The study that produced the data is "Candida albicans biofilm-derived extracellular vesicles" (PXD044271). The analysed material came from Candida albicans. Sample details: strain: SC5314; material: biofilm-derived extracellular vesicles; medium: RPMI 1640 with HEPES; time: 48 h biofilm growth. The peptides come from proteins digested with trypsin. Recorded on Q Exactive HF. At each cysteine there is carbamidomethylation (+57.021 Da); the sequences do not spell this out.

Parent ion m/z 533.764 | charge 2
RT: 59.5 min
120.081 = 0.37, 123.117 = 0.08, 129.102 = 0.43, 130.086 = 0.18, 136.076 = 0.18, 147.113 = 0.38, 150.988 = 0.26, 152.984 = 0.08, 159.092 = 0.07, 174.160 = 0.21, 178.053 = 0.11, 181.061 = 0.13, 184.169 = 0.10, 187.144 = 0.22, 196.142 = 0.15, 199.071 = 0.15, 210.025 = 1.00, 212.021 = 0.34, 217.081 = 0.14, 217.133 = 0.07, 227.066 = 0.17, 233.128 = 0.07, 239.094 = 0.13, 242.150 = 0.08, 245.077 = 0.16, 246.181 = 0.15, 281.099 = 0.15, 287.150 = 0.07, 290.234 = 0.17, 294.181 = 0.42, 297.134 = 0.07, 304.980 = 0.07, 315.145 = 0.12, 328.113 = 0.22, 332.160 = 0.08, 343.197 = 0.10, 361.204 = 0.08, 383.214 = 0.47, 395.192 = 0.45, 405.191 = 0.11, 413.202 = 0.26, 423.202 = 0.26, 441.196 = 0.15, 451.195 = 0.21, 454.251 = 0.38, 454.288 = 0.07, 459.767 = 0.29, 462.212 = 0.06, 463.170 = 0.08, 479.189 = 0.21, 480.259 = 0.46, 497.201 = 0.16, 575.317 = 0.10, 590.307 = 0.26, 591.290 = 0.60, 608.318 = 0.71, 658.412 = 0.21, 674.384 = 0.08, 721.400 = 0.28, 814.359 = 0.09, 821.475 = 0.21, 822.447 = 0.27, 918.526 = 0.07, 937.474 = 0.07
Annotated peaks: 147.113 y1, 294.181 y2, 480.259 y3, 608.318 y4, 721.400 y5, 361.204 y5^2, 822.447 y6, 937.474 y7, 245.077 b2, 129.102 y1-18, 130.086 y1-17, 590.307 y4-18, 591.290 y4-17, 227.066 b2-18, 328.113 b3-18, 441.196 b4-18, 217.081 a2, 343.197 internal TIQ, 462.212 internal QWF, 120.081 imm. F, 159.092 imm. W
Match: EDTIQWFK
Est. probability: 99%
Mods: none
Formula: C50H71N11O15
Calculated mass: 1065.5131 Da
Share of listed intensity explained: 41%
Observed mass: 1065.513 Da